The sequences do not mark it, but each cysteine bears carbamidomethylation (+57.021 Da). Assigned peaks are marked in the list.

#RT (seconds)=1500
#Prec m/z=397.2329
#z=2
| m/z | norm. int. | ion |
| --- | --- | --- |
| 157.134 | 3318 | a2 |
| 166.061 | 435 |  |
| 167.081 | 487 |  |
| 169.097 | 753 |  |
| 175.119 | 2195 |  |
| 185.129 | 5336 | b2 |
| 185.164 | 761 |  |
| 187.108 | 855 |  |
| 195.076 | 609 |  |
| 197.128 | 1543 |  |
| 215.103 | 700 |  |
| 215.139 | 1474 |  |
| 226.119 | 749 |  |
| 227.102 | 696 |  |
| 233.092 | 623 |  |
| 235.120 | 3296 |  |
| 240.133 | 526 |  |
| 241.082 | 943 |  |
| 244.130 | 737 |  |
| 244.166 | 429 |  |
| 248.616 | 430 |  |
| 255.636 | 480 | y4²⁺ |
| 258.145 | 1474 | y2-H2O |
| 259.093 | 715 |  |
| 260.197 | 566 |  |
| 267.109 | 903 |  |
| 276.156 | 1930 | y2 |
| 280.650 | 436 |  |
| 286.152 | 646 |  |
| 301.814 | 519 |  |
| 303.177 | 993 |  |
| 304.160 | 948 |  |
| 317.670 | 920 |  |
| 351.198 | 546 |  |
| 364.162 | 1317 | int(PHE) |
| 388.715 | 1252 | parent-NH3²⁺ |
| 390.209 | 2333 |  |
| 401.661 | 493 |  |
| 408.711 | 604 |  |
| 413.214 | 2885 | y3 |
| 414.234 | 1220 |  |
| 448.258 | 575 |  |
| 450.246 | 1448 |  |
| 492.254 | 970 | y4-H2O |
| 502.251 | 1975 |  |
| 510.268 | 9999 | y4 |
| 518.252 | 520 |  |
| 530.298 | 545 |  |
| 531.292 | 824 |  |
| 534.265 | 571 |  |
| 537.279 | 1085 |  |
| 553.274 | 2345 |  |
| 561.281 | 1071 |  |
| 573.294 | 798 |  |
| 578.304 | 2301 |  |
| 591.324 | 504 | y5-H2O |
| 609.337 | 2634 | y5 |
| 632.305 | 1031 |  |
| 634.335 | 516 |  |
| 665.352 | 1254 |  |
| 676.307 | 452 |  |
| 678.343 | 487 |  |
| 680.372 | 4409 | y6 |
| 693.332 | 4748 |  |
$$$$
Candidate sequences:
1) IAVPHEK | near certain
Monoisotopic mass: 792.4494 Da
Precursor mass error: +2.3 ppm
Cleavages seen: 5 of 6
Protein's organism: Aquifex aeolicus
Specificity: one end was not made by the enzyme
Order not shown by the fragments: E6-K7

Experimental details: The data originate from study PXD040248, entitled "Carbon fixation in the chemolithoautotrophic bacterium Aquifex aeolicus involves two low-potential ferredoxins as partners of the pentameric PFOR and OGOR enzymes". Biological source: Aquifex aeolicus. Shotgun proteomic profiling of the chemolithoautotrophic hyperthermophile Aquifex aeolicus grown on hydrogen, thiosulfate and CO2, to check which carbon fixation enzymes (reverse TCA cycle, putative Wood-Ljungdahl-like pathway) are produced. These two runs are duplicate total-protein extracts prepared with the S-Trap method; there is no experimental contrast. Sample details: strain: VF5; material: cells; medium: SME mineral medium with thiosulfate under H2/CO2; time: late exponential phase; extract: total protein extract (5% SDS), S-Trap digestion. Protease used: trypsin. Measured on Q Exactive (HCD).